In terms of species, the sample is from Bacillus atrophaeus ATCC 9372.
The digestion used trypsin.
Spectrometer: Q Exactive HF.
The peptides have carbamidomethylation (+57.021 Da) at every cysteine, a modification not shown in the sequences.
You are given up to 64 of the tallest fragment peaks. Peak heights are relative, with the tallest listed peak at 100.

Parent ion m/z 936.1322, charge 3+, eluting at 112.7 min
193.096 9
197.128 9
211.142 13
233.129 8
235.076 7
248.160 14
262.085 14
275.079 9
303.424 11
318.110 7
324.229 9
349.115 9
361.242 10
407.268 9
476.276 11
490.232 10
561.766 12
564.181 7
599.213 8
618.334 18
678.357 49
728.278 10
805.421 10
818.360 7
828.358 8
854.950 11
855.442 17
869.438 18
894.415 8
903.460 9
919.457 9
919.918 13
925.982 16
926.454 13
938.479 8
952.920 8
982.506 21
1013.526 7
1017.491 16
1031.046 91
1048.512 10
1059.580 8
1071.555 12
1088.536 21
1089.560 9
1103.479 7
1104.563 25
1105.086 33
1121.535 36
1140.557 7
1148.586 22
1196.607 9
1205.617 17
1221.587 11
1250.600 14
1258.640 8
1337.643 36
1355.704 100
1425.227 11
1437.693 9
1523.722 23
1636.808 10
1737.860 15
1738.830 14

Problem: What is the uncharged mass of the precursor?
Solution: Taking the proton mass 1.00728 off the m/z and then multiplying by 3 gives 2805.375 Da.

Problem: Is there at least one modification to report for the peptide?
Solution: Affirmative: oxidation on M3.

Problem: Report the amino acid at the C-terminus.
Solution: The residue is lysine (K).

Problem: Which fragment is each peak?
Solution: y2 = 248.160; int(PIL) = 324.229; int(SM(ox)N) = 349.115; y3 = 361.242; y4 = 476.276; b5 = 599.213; b6-H2O = 728.278; y7 = 805.421; y16++ = 869.438; y17++ = 925.982; y18++ = 982.506; y19++ = 1031.046; y20++ = 1104.563; y22-NH3++ = 1196.607; y11 = 1250.600; y12 = 1337.643; y14 = 1523.722; y15 = 1636.808; y16 = 1737.860

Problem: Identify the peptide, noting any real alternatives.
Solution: YSM(ox)NSFPILTLSVSSDKDSLEDLTK, high, 99%

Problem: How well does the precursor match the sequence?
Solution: The error is +4.2 ppm relative to the theoretical m/z of 936.1283.